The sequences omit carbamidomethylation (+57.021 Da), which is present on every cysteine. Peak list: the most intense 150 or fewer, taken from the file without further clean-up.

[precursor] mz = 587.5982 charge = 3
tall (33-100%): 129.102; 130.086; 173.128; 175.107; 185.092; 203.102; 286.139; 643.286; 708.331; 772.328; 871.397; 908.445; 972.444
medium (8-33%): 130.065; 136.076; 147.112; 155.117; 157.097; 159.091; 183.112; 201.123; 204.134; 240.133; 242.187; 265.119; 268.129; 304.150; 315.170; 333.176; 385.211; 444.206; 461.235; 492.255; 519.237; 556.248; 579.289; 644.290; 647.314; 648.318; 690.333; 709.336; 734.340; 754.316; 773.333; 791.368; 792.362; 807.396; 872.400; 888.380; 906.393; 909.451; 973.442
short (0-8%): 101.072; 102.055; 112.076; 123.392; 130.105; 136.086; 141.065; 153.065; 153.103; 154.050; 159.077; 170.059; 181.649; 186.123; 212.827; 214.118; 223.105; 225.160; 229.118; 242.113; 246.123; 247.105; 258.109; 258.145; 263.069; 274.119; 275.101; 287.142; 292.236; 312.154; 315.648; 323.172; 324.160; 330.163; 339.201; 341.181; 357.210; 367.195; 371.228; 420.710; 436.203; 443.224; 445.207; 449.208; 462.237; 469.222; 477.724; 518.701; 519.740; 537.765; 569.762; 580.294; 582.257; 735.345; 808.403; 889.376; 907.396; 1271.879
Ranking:
1) LKEYSSM[+15.9949]DGSWQEGK | 0.99
PTMs: oxidation on M7 | Theoretical neutral mass: 1759.7723 Da | Error: +0.3 ppm | Intensity explained: 29% | Backbone bonds with an ion: 10 of 14 | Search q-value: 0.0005 | Protein's organism: Mus musculus | Neutral mass: 1759.773 Da
Identified fragments:
- 101.072: Q immonium
- 102.055: E immonium
- 129.102: y1-18
- 130.086: y1-17
- 130.105: y1-18 iso1
- 136.076: Y immonium
- 147.112: y1
- 159.091: W immonium
- 186.123: y2-18
- 204.134: y2
- 225.160: b2-17
- 242.187: b2
- 315.170: y3-18
- 315.648: y5-17^2+
- 324.160: y5^2+
- 333.176: y3
- 371.228: b3
- 443.224: y4-18
- 444.206: y4-17
- 445.207: y4-17 iso1
- 461.235: y4
- 462.237: y4 iso1
- 518.701: y9-17^2+
- 647.314: y5
- 648.318: y5 iso1
- 734.340: y6
- 735.345: y6 iso1
- 791.368: y7
- 888.380: y8-18
- 889.376: y8-18 iso1
- 906.393: y8
- 907.396: y8 iso1
Looks chimeric with: TTTVESSFM[+15.9949]R, charge 2, m/z 587.77; its peaks: b2 203.102, b3 304.150, y3 469.222, y5 643.286, y6 772.328, y7 871.397, y8 972.444

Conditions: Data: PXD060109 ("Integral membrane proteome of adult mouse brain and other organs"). Biological source: Mus musculus. Experimental condition: genotype: wild type; material: bladder; extract: integral membrane fraction (carbonate-extracted); time: adult. Protease for the digest: trypsin.